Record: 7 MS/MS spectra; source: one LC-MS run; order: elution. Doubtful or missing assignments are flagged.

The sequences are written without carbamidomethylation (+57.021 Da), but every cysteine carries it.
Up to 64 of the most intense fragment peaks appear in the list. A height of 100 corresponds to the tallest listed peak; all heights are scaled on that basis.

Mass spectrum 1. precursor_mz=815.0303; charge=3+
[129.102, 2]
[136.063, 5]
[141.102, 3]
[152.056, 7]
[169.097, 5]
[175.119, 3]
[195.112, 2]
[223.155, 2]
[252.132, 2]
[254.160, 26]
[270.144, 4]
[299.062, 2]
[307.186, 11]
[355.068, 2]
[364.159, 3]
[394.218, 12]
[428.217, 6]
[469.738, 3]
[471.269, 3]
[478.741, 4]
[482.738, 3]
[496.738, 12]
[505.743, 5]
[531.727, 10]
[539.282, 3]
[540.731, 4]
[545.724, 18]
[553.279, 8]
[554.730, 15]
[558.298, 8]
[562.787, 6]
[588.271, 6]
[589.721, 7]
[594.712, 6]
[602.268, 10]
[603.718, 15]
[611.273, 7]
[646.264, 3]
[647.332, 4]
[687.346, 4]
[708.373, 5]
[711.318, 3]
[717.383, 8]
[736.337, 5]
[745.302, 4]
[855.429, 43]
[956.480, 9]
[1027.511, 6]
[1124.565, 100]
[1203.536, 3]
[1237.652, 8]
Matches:
- RPAS(ph)PSS(ph)PEHLPATPAESPAQR	more likely than not, 70%
- RPAS(ph)PS(ph)SPEHLPATPAESPAQR	less likely, 20%
- RPASPS(ph)S(ph)PEHLPATPAESPAQR	less likely, 5%
The site of the modification is ambiguous.
Species: Homo sapiens
Interpreted peaks (top candidate): int. PA-28 = 141.102, int. PA = 169.097, y1 = 175.119, int. PAT-18 = 252.132, b2 = 254.160, int. PAT = 270.144, b3-18 = 307.186, int. PEH = 364.159, b4-98 = 394.218, y8^2 = 428.217, y9-18^2 = 469.738, y4 = 471.269, y9^2 = 478.741, y10-17^2 = 505.743, b10-98^2 = 554.730, y5 = 558.298, y11^2 = 562.787, b10-18^2 = 594.712, b10^2 = 603.718, b11-98^2 = 611.273, y6 = 687.346, b7-98 = 745.302, y8 = 855.429, y9 = 956.480, y10 = 1027.511, y11 = 1124.565, y12 = 1237.652

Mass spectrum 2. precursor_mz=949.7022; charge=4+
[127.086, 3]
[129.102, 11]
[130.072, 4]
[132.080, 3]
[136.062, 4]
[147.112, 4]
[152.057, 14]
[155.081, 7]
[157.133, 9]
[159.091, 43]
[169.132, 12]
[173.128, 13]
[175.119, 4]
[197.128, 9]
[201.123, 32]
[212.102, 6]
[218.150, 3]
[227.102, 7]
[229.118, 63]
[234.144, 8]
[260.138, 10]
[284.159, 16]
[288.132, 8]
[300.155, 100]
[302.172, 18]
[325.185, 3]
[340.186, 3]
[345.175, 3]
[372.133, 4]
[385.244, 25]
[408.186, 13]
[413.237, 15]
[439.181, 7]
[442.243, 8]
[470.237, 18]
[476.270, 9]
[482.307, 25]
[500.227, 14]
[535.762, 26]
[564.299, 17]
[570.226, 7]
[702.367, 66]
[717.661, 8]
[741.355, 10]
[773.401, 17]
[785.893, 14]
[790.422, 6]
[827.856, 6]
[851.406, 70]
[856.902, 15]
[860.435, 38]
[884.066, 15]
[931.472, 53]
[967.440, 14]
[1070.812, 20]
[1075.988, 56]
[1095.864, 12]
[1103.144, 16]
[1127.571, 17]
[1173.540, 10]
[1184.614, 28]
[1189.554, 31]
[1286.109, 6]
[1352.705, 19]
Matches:
- VEAIPNCKSEEETS(ph)PLVTHQNPAGPVASAPELESK	more likely than not, 65%
- VEAIPNCKSEEET(ph)SPLVTHQNPAGPVASAPELESK	less likely, 10%
- VEAIPNCKS(ph)EEETSPLVTHQNPAGPVASAPELESK	less likely, 10%
- anything else	less likely, 15%
The site of the modification is ambiguous.
Species: Homo sapiens
Interpreted peaks (top candidate): int. GP-28 = 127.086, y1-18 = 129.102, y1 = 147.112, int. GP = 155.081, int. PV-28 = 169.132, int. PV = 197.128, a2 = 201.123, int. PN = 212.102, int. PE = 227.102, b2 = 229.118, y2 = 234.144, b3 = 300.155, int. IPN = 325.185, int. PEL = 340.186, y3-18 = 345.175, int. PNC = 372.133, a4 = 385.244, b4 = 413.237, y4 = 476.270, int. PNCK = 500.227, y11^2 = 564.299, y6 = 702.367, y7 = 773.401, y8 = 860.435, y9 = 931.472, y12 = 1184.614, b24-98^2 = 1286.109, y14 = 1352.705

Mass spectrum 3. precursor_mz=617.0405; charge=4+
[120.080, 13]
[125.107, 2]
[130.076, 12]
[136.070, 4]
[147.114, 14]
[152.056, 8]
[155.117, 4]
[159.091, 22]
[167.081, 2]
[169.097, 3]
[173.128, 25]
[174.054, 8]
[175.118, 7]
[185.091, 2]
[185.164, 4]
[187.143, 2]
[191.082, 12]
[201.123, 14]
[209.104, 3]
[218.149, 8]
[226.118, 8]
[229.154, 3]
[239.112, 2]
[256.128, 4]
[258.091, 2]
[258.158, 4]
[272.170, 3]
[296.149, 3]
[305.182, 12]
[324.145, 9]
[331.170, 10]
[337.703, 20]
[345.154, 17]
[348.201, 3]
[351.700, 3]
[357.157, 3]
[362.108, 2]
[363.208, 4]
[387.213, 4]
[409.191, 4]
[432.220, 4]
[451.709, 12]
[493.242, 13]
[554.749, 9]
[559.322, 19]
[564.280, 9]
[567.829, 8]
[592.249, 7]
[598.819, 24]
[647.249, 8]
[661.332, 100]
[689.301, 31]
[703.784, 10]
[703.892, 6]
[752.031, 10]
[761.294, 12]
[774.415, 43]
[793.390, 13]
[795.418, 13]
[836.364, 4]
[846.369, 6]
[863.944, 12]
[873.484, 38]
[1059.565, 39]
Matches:
- LSSESHHGGS(ph)PIHWVLPAGMSAK	almost certain, 98%
Modified residues: phosphorylation on S10
Molecular formula: C105H162N31O34PS
Intensity explained: 58%
Bonds covered: 11 of 22
Species: Homo sapiens
Interpreted peaks: y1 = 147.114, Imm-W = 159.091, int. PA = 169.097, a2 = 173.128, b2 = 201.123, y2 = 218.149, int. PAG = 226.118, int. HW-28 = 296.149, y3 = 305.182, int. HW = 324.145, y7^2 = 331.170, int. PIH = 348.201, int. PAGM = 357.157, y5 = 493.242, y6 = 564.280, y11^2 = 598.819, y7 = 661.332, y8 = 774.415, y16-98^2 = 795.418, b15^2 = 846.369, y17-98^2 = 863.944, y9 = 873.484, y10 = 1059.565

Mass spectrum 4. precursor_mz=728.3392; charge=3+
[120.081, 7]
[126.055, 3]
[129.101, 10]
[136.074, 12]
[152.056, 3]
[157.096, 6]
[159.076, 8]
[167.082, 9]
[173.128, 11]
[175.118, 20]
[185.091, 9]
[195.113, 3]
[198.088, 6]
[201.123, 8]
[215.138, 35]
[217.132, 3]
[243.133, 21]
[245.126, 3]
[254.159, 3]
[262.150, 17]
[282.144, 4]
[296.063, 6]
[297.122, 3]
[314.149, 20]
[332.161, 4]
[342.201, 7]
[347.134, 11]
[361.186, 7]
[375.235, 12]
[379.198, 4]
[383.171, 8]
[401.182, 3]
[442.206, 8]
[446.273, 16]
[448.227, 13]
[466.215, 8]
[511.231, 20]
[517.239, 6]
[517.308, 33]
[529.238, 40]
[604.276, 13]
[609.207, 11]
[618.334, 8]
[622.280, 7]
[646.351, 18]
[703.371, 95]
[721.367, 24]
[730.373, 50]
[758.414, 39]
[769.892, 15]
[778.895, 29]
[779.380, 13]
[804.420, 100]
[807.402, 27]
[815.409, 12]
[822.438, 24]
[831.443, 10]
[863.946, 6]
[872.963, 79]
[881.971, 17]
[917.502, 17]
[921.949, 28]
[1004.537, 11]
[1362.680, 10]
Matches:
- AGS(ph)PFSPPPSSSSLTGEAAISR	highly likely, 95%
Modified residues: phosphorylation on S3
Molecular formula: C90H144N25O36P
Intensity explained: 61%
Bonds covered: 14 of 21
Species: Homo sapiens
Interpreted peaks: Imm-F = 120.081, int. SP-28 = 157.096, int. TG = 159.076, int. SP-18 = 167.082, int. SL-28 = 173.128, y1 = 175.118, int. SP = 185.091, int. PP = 195.113, b3-98 = 198.088, int. SL = 201.123, int. LT = 215.138, y2-17 = 245.126, y2 = 262.150, int. SPP = 282.144, b3 = 296.063, int. PFS-18 = 314.149, int. PFS = 332.161, y3 = 375.235, int. SPPP = 379.198, b5-98 = 442.206, y4 = 446.273, y5 = 517.308, b6-98 = 529.238, b6-18 = 609.207, y6 = 646.351, y7 = 703.371, y15-18^2 = 721.367, y15^2 = 730.373, y16-18^2 = 769.892, y16^2 = 778.895, y8 = 804.420, y9 = 917.502, y10 = 1004.537, y14 = 1362.680

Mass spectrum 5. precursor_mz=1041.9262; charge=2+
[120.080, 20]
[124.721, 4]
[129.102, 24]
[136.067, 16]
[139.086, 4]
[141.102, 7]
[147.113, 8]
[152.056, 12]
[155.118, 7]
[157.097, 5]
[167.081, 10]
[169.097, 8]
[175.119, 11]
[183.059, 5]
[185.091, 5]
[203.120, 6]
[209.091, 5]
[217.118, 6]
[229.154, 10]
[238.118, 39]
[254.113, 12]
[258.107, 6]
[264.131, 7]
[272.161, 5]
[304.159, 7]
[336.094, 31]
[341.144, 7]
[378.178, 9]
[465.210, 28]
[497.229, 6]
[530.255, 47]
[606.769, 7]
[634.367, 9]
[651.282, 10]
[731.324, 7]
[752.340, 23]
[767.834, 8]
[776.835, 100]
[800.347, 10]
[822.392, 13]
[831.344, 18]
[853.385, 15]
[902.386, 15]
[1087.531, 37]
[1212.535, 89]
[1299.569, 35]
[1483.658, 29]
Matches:
- YTPAS(ph)PSSPDFTTWSCAK	highly likely, 90%
- YT(ph)PASPSSPDFTTWSCAK	less likely, 10%
The site of the modification is ambiguous.
Modified residues: phosphorylation on S5
Molecular formula: C89H128N21O33PS
Intensity explained: 58%
Bonds covered: 9 of 17
Species: Homo sapiens
Interpreted peaks (top candidate): Imm-F = 120.080, y1-18 = 129.102, int. PA-28 = 141.102, y1 = 147.113, int. PS-28 = 157.097, int. PS-18 = 167.081, int. PA = 169.097, int. PS = 185.091, int. PAS(ph) = 336.094, y3 = 378.178, y4 = 465.210, y10^2 = 606.769, y5 = 651.282, y6 = 752.340, y14-98^2 = 776.835, y7 = 853.385, y10 = 1212.535, y11 = 1299.569, y13 = 1483.658

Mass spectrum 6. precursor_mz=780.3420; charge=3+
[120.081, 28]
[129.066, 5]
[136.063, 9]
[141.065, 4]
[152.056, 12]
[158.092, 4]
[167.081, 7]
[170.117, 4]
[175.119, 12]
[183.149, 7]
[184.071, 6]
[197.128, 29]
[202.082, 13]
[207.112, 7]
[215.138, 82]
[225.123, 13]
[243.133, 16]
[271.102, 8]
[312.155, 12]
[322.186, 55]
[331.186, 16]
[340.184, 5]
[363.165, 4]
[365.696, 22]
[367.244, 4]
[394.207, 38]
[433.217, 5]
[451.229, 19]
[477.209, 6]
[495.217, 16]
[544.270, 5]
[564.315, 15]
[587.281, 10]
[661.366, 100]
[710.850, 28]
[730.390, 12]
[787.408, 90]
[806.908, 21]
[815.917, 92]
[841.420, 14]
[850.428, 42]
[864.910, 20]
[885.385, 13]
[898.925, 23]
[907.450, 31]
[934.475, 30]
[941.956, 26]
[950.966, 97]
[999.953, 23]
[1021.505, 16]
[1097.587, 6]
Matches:
- ELSNS(ph)PLRENSFGS(ph)PLEFR	highly likely, 90%
- ELS(ph)NSPLRENSFGS(ph)PLEFR	less likely, 10%
The site of the modification is ambiguous.
Modified residues: phosphorylation on S5 and phosphorylation on S14
Molecular formula: C95H149N27O38P2
Intensity explained: 67%
Bonds covered: 8 of 18
Species: Homo sapiens
Interpreted peaks (top candidate): Imm-F = 120.081, y1-17 = 158.092, y1 = 175.119, int. SN-18 = 184.071, int. SN = 202.082, a2 = 215.138, b2-18 = 225.123, b2 = 243.133, b3-18 = 312.155, y2 = 322.186, y5^2 = 331.186, int. PLE = 340.184, y6-98^2 = 365.696, int. PLR = 367.244, y7-98^2 = 394.207, y3-18 = 433.217, y3 = 451.229, y4 = 564.315, y5 = 661.366, y12-98^2 = 710.850, y6-98 = 730.390, y7-98 = 787.408, y14-98^2 = 815.917, y14^2 = 864.910, y7 = 885.385, y8-98 = 934.475, y17-98^2 = 999.953, y9-98 = 1021.505

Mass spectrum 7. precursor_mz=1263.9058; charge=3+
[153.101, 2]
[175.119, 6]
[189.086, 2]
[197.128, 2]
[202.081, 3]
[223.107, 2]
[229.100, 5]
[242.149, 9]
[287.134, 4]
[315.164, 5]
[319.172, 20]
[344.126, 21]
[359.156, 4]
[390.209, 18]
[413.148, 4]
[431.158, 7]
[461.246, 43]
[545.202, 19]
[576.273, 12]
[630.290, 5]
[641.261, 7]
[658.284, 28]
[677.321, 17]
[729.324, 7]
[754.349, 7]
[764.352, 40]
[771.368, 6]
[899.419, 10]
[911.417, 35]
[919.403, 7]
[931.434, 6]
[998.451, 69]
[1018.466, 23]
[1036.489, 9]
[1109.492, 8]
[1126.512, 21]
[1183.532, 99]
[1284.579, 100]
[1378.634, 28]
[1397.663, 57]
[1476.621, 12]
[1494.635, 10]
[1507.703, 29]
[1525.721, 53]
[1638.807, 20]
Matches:
- STST(ph)PNVHMVSTTAPMDSNLIQLTGQSFSTDAAGSR	about even, 55%
- STS(ph)TPNVHMVSTTAPMDSNLIQLTGQSFSTDAAGSR	less likely, 25%
- STSTPNVHMVS(ph)TTAPMDSNLIQLTGQSFSTDAAGSR	less likely, 5%
The site of the modification is ambiguous.
Species: Homo sapiens
Interpreted peaks (top candidate): y1 = 175.119, b2 = 189.086, int. SN = 202.081, int. PM = 229.100, int. IQ = 242.149, int. TGQ = 287.134, int. SNL = 315.164, y3 = 319.172, int. PMD = 344.126, b4-98 = 359.156, y4 = 390.209, int. PMDS = 431.158, y5 = 461.246, int. PMDSN = 545.202, y6 = 576.273, int. PMDSNL = 658.284, y7 = 677.321, y8 = 764.352, y9 = 911.417, y10 = 998.451, b10-98 = 1036.489, y11-17 = 1109.492, y11 = 1126.512, y12 = 1183.532, y13 = 1284.579, y14 = 1397.663, b14-18 = 1476.621, b14 = 1494.635, y15-18 = 1507.703, y15 = 1525.721, y16 = 1638.807

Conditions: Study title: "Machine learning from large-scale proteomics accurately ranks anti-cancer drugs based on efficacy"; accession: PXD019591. Sample: Homo sapiens. Conditions of this sample: material: cancer cell line. Digestion was done with trypsin. Acquisition instrument: Q Exactive Plus.